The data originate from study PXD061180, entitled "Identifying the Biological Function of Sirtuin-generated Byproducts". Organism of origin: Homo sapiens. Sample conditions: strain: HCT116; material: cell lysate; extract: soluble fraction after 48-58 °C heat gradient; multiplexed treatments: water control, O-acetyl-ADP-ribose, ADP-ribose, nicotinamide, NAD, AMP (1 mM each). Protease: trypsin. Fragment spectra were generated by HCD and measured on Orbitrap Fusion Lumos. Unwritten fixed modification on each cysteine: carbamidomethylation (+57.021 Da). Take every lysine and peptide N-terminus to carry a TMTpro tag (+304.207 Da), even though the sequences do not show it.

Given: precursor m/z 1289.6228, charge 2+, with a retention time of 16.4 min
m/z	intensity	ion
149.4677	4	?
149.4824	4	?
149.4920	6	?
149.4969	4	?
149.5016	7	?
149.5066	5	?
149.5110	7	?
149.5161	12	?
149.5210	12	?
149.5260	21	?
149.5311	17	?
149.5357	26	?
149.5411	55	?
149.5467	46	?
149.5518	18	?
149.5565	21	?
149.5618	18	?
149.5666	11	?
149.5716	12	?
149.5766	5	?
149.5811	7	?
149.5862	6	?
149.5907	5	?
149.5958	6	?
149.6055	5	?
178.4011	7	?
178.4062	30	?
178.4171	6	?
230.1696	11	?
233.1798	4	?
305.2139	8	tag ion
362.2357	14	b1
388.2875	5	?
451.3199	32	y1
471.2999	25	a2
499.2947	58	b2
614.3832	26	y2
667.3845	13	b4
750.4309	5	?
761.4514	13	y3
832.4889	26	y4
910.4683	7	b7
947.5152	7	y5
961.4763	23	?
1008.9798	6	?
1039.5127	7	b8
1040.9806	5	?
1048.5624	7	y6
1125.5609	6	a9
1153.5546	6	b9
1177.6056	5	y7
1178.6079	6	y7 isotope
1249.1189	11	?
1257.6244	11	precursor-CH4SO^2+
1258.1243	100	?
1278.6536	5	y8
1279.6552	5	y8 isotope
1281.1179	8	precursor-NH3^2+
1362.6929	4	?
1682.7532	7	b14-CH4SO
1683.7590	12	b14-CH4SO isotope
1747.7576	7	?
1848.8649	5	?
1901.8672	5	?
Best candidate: GHPAGGEENM(+15.99)TETDAFYK
P(correct): 99%
Other candidates: none found
PTMs: oxidation on M10 | Chemical formula: C99[13C]14H170N24[15N]4O38S | Calculated mass: 2577.2303 Da | Precursor error: +0.3 ppm | Intensity explained: 35% | Protein's organism: Homo sapiens